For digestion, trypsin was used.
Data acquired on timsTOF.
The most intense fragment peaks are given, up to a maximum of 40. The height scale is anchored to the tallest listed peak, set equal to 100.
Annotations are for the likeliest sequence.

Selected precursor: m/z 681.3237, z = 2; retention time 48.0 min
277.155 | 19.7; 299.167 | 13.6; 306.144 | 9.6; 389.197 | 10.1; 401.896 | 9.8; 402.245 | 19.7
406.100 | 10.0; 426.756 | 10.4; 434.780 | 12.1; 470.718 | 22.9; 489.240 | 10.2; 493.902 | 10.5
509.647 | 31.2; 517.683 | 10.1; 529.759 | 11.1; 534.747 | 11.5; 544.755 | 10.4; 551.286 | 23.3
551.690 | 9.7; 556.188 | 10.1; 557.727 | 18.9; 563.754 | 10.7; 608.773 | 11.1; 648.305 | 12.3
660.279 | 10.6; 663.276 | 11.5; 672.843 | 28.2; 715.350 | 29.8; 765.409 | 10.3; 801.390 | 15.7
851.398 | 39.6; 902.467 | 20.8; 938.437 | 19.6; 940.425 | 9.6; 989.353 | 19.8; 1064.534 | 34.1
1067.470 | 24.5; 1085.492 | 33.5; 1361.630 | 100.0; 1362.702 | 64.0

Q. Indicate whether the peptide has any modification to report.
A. No modifications to list.

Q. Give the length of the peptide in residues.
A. It has 10 residues.

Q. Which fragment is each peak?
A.
ion	m/z
b_2	277.155
b_7-H2O^2	470.718
b_8-H2O^2	534.747
y_4	551.286
b_5	648.305
y_6	851.398
y_7	938.437
b_7-H2O	940.425
y_8	1085.492

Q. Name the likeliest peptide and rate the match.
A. LYFSHYFQEK, 0.99

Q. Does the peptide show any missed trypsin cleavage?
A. There are none.